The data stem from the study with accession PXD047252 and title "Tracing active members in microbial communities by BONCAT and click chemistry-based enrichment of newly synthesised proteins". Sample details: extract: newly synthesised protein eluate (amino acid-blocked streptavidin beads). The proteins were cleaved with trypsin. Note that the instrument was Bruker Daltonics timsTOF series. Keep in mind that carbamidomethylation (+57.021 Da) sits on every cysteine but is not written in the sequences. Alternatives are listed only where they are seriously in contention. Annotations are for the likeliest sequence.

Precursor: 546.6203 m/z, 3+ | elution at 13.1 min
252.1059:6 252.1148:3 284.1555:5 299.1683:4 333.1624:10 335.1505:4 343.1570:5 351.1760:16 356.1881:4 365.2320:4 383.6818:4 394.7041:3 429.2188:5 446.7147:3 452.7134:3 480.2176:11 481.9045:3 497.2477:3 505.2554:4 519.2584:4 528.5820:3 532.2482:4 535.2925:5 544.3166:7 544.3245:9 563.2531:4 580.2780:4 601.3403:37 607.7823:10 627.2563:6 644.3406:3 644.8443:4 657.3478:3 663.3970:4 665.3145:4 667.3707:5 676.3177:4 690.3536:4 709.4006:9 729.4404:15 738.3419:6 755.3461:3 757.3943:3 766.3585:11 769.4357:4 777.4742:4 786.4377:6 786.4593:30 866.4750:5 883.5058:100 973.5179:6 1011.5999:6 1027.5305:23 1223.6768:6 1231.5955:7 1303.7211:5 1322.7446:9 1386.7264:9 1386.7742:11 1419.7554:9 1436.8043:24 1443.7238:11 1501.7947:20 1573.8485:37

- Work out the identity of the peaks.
  y_5 544.3166
y_6 +G 601.3403
y_7 +K 729.4404
y_8 +G 786.4593
y_9 +P 883.5058
y_10 +K 1011.5999
y_12^2+ +EM(+15.99) 644.3406
y_13 +V 1386.7264
b_2 +HN 252.1059
b_3 +V 351.1760
b_4 +E 480.2176
b_5 +M(+15.99) 627.2563
b_6 +K 755.3461
b_9^2+ +PGK 519.2584
y_8-NH3 769.4357
y_9-NH3 866.4750
y_12-CH4SO 1223.6768
y_13-CH4SO 1322.7446
b_3-H2O 333.1624
b_5-CH4SO 563.2531
b_9-CH4SO 973.5179
int. GQL 299.1683
int. NVE 343.1570
int. GGQL 356.1881
y_12^2+ 13C 644.8443

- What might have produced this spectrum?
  {"HNVEM(+15.99)KPGKGGQLAR": "secure, 99%"}

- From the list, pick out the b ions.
  b2, b3, b4, b5, b6 and b9.

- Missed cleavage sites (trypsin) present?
  1 found, after K9.